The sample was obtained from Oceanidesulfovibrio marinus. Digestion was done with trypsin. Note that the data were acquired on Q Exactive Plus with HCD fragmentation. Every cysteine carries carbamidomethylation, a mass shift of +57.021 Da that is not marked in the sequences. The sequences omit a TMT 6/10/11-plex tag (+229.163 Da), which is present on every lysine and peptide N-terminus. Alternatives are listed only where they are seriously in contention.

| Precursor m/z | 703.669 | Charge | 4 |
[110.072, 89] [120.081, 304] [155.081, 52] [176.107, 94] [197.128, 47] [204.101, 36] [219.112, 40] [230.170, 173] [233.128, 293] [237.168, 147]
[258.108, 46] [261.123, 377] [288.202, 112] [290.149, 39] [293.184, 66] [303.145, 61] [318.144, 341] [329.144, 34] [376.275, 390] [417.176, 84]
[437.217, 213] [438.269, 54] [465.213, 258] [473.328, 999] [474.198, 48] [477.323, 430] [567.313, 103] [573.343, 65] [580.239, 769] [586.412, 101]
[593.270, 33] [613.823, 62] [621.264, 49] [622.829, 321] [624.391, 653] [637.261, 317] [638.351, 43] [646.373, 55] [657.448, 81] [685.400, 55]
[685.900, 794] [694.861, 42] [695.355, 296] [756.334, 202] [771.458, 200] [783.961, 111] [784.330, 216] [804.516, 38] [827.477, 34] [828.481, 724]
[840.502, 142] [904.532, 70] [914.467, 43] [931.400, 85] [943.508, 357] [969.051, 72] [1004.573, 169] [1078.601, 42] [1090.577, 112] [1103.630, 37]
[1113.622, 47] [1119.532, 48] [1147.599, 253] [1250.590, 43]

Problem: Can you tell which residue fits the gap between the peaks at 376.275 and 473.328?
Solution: Measured gap 97.053 versus residue mass 97.053: a match to proline (P).

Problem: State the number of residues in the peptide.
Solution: 19 residues long.

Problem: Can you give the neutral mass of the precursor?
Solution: (m/z − 1.00728) × 4 = 2810.647 Da.

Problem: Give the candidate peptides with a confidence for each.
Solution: ITEPEDVKPVLQEAFALPK
Match probability: 99%
Lower-ranked matches: n/a

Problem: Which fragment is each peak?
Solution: 376.275 y1 +K | 473.328 y2 +P | 237.168 y2++ | 586.412 y3 +L | 657.448 y4 +A | 804.516 y5 +F | 573.343 b3 +ITE | 914.467 b6 +PED | 685.900 b8++ +VK | 783.961 b10++ +PV | 840.502 b11++ +L | 904.532 b12++ +Q | 969.051 b13++ +E | 1004.573 b14++ +A | 1113.622 b16++ +FA | 290.149 internal AFA | 329.144 internal QEA | 438.269 internal PVLQ | 567.313 internal PVLQE | 638.351 internal PVLQEA | 120.081 F immonium | 230.170 tag ion

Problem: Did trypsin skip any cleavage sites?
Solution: No missed cleavages.

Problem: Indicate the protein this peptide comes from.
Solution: Acetolactate synthase (ilvB, A0A6P1ZJL3), residues 523 to 541.